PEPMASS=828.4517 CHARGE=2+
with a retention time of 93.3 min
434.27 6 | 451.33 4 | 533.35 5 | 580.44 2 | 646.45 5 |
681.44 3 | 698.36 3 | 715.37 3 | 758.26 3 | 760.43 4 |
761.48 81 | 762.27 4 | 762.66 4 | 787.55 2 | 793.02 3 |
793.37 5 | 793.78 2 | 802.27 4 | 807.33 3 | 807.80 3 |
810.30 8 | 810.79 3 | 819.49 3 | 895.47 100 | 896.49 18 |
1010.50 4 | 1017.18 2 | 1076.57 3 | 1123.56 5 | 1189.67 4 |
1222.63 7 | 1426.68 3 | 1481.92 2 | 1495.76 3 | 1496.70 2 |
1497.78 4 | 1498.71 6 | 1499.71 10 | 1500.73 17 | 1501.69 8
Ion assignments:
- 580.44: y4
- 895.47: y7
- 1010.50: y8
- 1123.56: y9
- 1222.63: y10
- 434.27: b1
- 533.35: b2
- 646.45: b3
- 761.48: b4
- 1076.57: b7
- 1189.67: b8
- 1481.92: b10
- 819.49: p-H2O^2+
- 896.49: y7 isotope
Interpretation: [+304.2071]-EVLDPFALYER 0.99
Elemental formula: C71[13C]7H119N15[15N]2O22 | Error: -0.2 ppm | Matched intensity: 68% | Bonds covered: 7 of 10 | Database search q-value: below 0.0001 | From protein: 2-oxoadipate dioxygenase/decarboxylase (KY5_7873c, A0A291QME2) | Residues: 408-418 | Species: Streptomyces formicae | Order taken from the database: P5-A7, Y9-E10

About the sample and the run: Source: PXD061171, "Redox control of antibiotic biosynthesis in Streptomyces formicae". The origin of the sample is Streptomyces formicae. Experimental condition: material: whole-cell biomass; medium: SFM agar; time: 5 days growth. Protein digestion was performed with trypsin. Instrument: Orbitrap Eclipse (fragmentation by CID). Expect fragment mass errors of up to 0.5 m/z.